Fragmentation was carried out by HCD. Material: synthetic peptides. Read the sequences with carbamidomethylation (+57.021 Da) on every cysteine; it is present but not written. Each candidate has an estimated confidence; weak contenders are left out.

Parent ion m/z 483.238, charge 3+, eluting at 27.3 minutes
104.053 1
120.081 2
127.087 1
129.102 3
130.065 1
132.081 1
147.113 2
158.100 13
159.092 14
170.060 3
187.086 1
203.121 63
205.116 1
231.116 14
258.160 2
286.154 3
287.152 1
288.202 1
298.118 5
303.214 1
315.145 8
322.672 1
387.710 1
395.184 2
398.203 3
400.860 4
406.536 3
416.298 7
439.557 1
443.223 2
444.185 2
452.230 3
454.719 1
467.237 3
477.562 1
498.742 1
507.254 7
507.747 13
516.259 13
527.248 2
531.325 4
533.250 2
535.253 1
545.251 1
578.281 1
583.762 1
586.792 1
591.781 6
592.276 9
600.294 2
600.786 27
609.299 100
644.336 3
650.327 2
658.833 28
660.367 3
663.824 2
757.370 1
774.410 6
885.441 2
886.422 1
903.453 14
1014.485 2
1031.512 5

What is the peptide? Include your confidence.
MVWQENEDLRK [0.99]

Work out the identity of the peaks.
- imm(M), 104.053
- y1-H2O+, 129.102
- y1+, 147.113
- imm(W), 159.092
- a2+, 203.121
- b2+, 231.116
- VW-CO internal, 258.160
- VW internal, 286.154
- WQ-CO internal, 287.152
- y2+, 303.214
- WQ internal, 315.145
- y6++, 387.710
- y9+++, 406.536
- y3+, 416.298
- y10+++, 439.557
- y7-H2O++, 443.223
- WQE internal, 444.185
- y7++, 452.230
- prec-NH3+++, 477.562
- y8-H2O++, 507.254
- y8-NH3++, 507.747
- y8++, 516.259
- b4-H2O+, 527.248
- y4+, 531.325
- b4+, 545.251
- y9-H2O++, 600.294
- y9-NH3++, 600.786
- y9++, 609.299
- y10++, 658.833
- y5+, 660.367
- y6+, 774.410
- y7-H2O+, 885.441
- y7-NH3+, 886.422
- y7+, 903.453
- y8-NH3+, 1014.485
- y8+, 1031.512